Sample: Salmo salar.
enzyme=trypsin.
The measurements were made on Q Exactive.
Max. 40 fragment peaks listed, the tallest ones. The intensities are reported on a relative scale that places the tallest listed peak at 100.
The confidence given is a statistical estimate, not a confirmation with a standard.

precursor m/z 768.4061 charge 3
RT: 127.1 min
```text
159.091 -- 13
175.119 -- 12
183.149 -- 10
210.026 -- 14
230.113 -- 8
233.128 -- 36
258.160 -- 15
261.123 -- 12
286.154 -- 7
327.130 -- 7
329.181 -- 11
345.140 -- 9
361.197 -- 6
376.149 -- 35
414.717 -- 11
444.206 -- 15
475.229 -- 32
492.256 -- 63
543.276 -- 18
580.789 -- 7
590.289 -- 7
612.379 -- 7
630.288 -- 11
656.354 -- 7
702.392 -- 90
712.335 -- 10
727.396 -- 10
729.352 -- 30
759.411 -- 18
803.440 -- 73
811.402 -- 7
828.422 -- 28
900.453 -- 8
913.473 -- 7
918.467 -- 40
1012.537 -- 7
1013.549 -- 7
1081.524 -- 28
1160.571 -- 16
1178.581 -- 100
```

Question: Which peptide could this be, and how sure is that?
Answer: WVDTQVVLALPYDTPIPGYR
Estimated confidence: 99%

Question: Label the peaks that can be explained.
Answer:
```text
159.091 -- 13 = Imm-W
175.119 -- 12 = y1
183.149 -- 10 = none
210.026 -- 14 = none
230.113 -- 8 = internal-TQ
233.128 -- 36 = internal-PY-CO
258.160 -- 15 = a2
261.123 -- 12 = internal-PY
286.154 -- 7 = b2
327.130 -- 7 = internal-DTQ-H2O
329.181 -- 11 = internal-TQV
345.140 -- 9 = internal-DTQ
361.197 -- 6 = none
376.149 -- 35 = internal-PYD
414.717 -- 11 = none
444.206 -- 15 = internal-VDTQ
475.229 -- 32 = y4-NH3
492.256 -- 63 = y4
543.276 -- 18 = none
580.789 -- 7 = y10-H2O++
590.289 -- 7 = none
612.379 -- 7 = none
630.288 -- 11 = b5
656.354 -- 7 = none
702.392 -- 90 = y6
712.335 -- 10 = b6-NH3
727.396 -- 10 = none
729.352 -- 30 = b6
759.411 -- 18 = none
803.440 -- 73 = y7
811.402 -- 7 = b7-NH3
828.422 -- 28 = b7
900.453 -- 8 = y8-H2O
913.473 -- 7 = none
918.467 -- 40 = y8
1012.537 -- 7 = b9
1013.549 -- 7 = b9 M+1
1081.524 -- 28 = y9
1160.571 -- 16 = y10-H2O
1178.581 -- 100 = y10
```

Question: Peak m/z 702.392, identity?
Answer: The ion y6 accounts for m/z 702.392: the last 6 residues (PIPGYR), charge 1+.

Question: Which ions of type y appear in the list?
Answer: y1, y4, y6, y7, y8, y9 and y10.